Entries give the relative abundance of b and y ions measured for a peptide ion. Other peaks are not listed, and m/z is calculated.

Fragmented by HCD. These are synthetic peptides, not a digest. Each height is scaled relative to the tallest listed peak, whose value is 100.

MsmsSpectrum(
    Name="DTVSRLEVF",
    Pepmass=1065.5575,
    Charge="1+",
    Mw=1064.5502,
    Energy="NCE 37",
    data=[(166.09, 25, "y1"), (217.08, 60, "b2"), (316.15, 35, "b3"), (403.18, 30, "b4"), (559.28, 64, "b5"), (801.41, 66, "b7"), (900.48, 21, "b8"), (950.53, 100, "y8")]
)

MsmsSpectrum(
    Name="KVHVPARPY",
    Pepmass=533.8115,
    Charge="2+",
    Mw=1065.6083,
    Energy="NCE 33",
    data=[(182.08, 2, "y1"), (228.17, 2, "b2"), (279.13, 3, "y2"), (302.17, 1, "y5++"), (365.23, 7, "b3"), (394.75, 1, "b7++"), (420.23, 24, "y7++"), (435.24, 1, "y3"), (464.30, 9, "b4"), (469.76, 4, "y8++"), (506.27, 1, "y4"), (603.32, 100, "y5"), (702.39, 27, "y6"), (788.49, 1, "b7"), (839.45, 21, "y7"), (938.52, 5, "y8")]
)

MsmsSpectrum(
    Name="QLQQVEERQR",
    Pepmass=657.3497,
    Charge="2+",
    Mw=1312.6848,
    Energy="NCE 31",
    data=[(175.12, 95, "y1"), (242.15, 58, "b2"), (303.18, 49, "y2"), (370.21, 61, "b3"), (459.28, 90, "y3"), (498.27, 30, "b4"), (536.78, 73, "y8++"), (570.29, 10, "b9++"), (588.32, 100, "y4"), (593.32, 44, "y9++"), (717.36, 29, "y5"), (726.38, 13, "b6"), (816.43, 37, "y6"), (944.49, 18, "y7"), (1011.52, 18, "b8"), (1072.55, 14, "y8"), (1139.58, 59, "b9")]
)

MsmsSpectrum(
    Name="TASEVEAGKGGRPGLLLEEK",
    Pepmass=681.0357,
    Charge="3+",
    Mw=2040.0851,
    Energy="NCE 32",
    data=[(147.11, 30, "y1"), (173.09, 54, "b2"), (203.10, 5, "y3++"), (260.12, 11, "b3"), (276.16, 21, "y2"), (389.17, 16, "b4"), (405.20, 6, "y3"), (584.84, 7, "y11++"), (617.28, 7, "b6"), (631.37, 8, "y5"), (648.89, 8, "y12++"), (677.40, 25, "y13++"), (712.91, 40, "y14++"), (777.44, 58, "y15++"), (826.97, 62, "y16++"), (883.48, 16, "b18++"), (891.49, 26, "y17++"), (898.52, 10, "y8"), (935.01, 100, "y18++"), (970.53, 15, "y19++"), (1168.67, 10, "y11")]
)

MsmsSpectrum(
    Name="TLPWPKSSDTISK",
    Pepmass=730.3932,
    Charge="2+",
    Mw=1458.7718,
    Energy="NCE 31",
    data=[(147.11, 5, "y1"), (215.14, 11, "b2"), (234.14, 12, "y2"), (312.19, 5, "b3"), (347.23, 1, "y3"), (433.23, 1, "y8++"), (448.28, 7, "y4"), (481.76, 13, "y9++"), (498.27, 1, "b4"), (574.80, 8, "y10++"), (623.33, 60, "y11++"), (650.34, 1, "y6"), (679.87, 3, "y12++"), (737.37, 9, "y7"), (865.46, 4, "y8"), (962.52, 100, "y9"), (1012.51, 6, "b9"), (1113.56, 1, "b10"), (1148.59, 6, "y10"), (1226.64, 1, "b11"), (1245.65, 19, "y11")]
)

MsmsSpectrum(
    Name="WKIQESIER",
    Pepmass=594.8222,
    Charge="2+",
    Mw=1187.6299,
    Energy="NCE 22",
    data=[(175.12, 6, "y1"), (304.16, 3, "y2"), (315.18, 46, "b2"), (417.25, 2, "y3"), (428.27, 20, "b3"), (437.74, 1, "y7++"), (501.78, 22, "y8++"), (504.28, 12, "y4"), (556.32, 4, "b4"), (633.32, 12, "y5"), (685.37, 5, "b5"), (761.38, 38, "y6"), (874.46, 100, "y7"), (1002.56, 3, "y8"), (1014.53, 5, "b8")]
)

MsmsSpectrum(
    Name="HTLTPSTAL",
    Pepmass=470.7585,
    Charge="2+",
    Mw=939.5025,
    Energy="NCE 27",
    data=[(132.10, 86, "y1"), (203.14, 61, "y2"), (239.11, 21, "b2"), (275.65, 10, "b5++"), (304.19, 7, "y3"), (453.25, 100, "b4"), (488.27, 8, "y5"), (637.33, 26, "b6"), (738.38, 53, "b7"), (809.42, 45, "b8")]
)

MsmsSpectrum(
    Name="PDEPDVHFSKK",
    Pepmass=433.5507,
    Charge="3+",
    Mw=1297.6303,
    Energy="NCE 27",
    data=[(147.11, 19, "y1"), (213.09, 34, "b2"), (275.21, 3, "y2"), (323.69, 25, "y5++"), (342.13, 45, "b3"), (362.24, 8, "y3"), (373.22, 100, "y6++"), (395.67, 14, "b7++"), (430.73, 1, "y7++"), (439.18, 1, "b4"), (469.21, 3, "b8++"), (479.26, 70, "y8++"), (509.31, 35, "y4"), (512.72, 3, "b9++"), (543.78, 9, "y9++"), (554.21, 47, "b5"), (576.77, 10, "b10++"), (601.30, 45, "y10++"), (646.37, 9, "y5"), (653.28, 8, "b6"), (745.44, 3, "y6"), (790.34, 2, "b7"), (860.46, 2, "y7"), (937.41, 1, "b8"), (957.52, 8, "y8"), (1024.44, 1, "b9")]
)

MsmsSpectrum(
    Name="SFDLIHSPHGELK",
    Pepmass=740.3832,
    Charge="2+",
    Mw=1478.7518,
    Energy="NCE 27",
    data=[(147.11, 26, "y1"), (235.11, 24, "b2"), (260.20, 28, "y2"), (350.13, 100, "b3"), (446.26, 15, "y4"), (463.22, 71, "b4"), (509.28, 15, "y9++"), (565.82, 19, "y10++"), (610.79, 53, "b11++"), (623.33, 36, "y11++"), (667.33, 41, "b12++"), (680.37, 45, "y6"), (713.36, 37, "b6"), (767.40, 74, "y7"), (800.39, 15, "b7"), (904.46, 99, "y8"), (1017.55, 33, "y9"), (1034.51, 14, "b9"), (1220.57, 15, "b11")]
)

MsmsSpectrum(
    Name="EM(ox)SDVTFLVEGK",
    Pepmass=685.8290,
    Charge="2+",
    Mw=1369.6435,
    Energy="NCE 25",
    data=[(147.11, 2, "y1"), (204.13, 25, "y2"), (277.09, 20, "b2"), (333.18, 45, "y3"), (364.12, 3, "b3"), (432.25, 35, "y4"), (446.76, 1, "y8++"), (479.14, 3, "b4"), (545.33, 29, "y5"), (547.79, 1, "y10++"), (578.21, 4, "b5"), (621.31, 6, "y11++"), (679.26, 1, "b6"), (692.40, 40, "y6"), (793.45, 100, "y7"), (826.33, 1, "b7"), (892.51, 29, "y8"), (939.41, 2, "b8"), (1007.54, 20, "y9"), (1038.48, 3, "b9"), (1094.57, 67, "y10"), (1167.52, 1, "b10")]
)